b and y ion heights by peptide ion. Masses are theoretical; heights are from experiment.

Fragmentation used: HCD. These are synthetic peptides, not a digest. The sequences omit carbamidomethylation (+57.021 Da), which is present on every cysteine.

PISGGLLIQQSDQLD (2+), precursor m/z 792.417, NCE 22
134.045 8 y1
247.129 61 y2
375.187 18 y3
525.303 35 b6
577.246 16 y5
638.387 58 b7
705.305 28 y6
751.471 100 b8
833.364 63 y7
879.530 27 b9
946.448 15 y8
1007.588 25 b10
1094.620 10 b11
1209.647 11 b12
1337.706 28 b13

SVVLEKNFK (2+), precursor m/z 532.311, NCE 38
147.113 12 y1
187.108 100 b2
268.663 1 y4++
286.176 22 b3
294.181 14 y2
333.184 1 y5++
389.727 14 y6++
399.260 1 b4
408.224 40 y3
439.261 10 y7++
488.795 1 y8++
528.303 1 b5
536.319 24 y4
665.362 27 y5
770.441 1 b7
778.446 31 y6
877.514 20 y7
976.583 1 y8

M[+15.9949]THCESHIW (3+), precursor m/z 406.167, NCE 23
193.578 1 b3++
205.097 100 y1
249.090 7 b2
271.640 2 y4++
273.594 2 b4++
318.181 45 y2
381.631 24 b6++
386.149 6 b3
416.176 32 y6++
450.160 72 b7++
455.240 7 y3
484.706 42 y7++
506.702 17 b8++
535.230 50 y8++
542.272 27 y4
546.180 1 b4
671.315 8 y5
675.223 3 b5
762.255 24 b6
831.345 17 y6
899.313 12 b7
968.404 1 y7

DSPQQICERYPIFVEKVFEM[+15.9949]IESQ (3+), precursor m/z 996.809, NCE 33
147.076 80 y1
203.066 5 b2
234.108 100 y2
363.151 7 y3
428.178 6 b4
556.236 9 b5
557.751 3 b9++
639.283 6 b10++
669.320 7 b6
687.809 5 b11++
744.351 5 b12++
817.885 3 b13++
1045.522 11 b17++
1114.495 6 b9
1119.057 5 b18++

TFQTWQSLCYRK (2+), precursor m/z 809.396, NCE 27
147.113 6 y1
249.123 28 b2
303.214 12 y2
377.182 33 b3
466.277 13 y3
478.230 33 b4
570.785 6 y8++
621.308 21 y9++
626.308 37 y4
664.309 7 b5
685.338 89 y10++
736.343 4 b11++
739.392 23 y5
758.872 29 y11++
792.367 14 b6
826.424 84 y6
954.483 100 y7
1140.562 82 y8
1241.609 91 y9
1369.668 32 y10

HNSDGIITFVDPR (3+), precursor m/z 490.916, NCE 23
175.119 2 y1
252.109 2 b2
272.172 96 y2
312.640 3 b6++
317.171 6 y5++
367.695 11 y6++
369.182 8 b7++
387.199 8 y3
419.706 25 b8++
424.237 3 y7++
486.267 33 y4
493.241 1 b9++
511.190 16 b5
624.274 100 b6
633.336 45 y5
734.383 61 y6
737.358 37 b7
838.405 11 b8
847.467 5 y7
985.474 3 b9

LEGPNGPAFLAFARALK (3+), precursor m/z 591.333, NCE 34
147.113 15 y1
243.134 57 b2
260.197 6 y2
300.155 12 b3
331.234 6 y3
353.224 7 y6++
388.742 10 y7++
445.285 7 y8++
487.335 8 y4
511.251 1 b5
518.819 11 y9++
554.337 3 y10++
558.372 25 y5
568.273 5 b6
602.864 38 y11++
631.374 56 y12++
688.396 34 y13++
705.441 51 y6
736.362 9 b8
736.922 27 y14++
765.433 100 y15++
776.478 88 y7
813.444 1 b16++
829.954 15 y16++
883.431 6 b9
889.562 47 y8
996.515 2 b10
1036.630 25 y9
1107.667 8 y10
1204.720 21 y11
1261.742 16 y12
1375.784 7 y13

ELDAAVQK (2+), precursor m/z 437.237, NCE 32
147.113 25 y1
223.142 2 y4++
243.134 5 b2
258.661 1 y5++
275.171 52 y2
316.174 1 y6++
374.240 45 y3
445.277 77 y4
516.314 50 y5
631.341 100 y6
744.425 5 y7

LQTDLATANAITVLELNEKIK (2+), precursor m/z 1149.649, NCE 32
242.150 64 b2
458.225 46 b4
571.309 24 b5
631.377 29 y5
744.461 31 y6
864.499 16 y16++
873.504 24 y7
986.588 47 y8
999.511 14 b10
1085.656 27 y9
1186.704 100 y10
1299.788 69 y11
1370.825 39 y12
1484.868 83 y13
1555.905 60 y14
1656.953 78 y15
1727.990 50 y16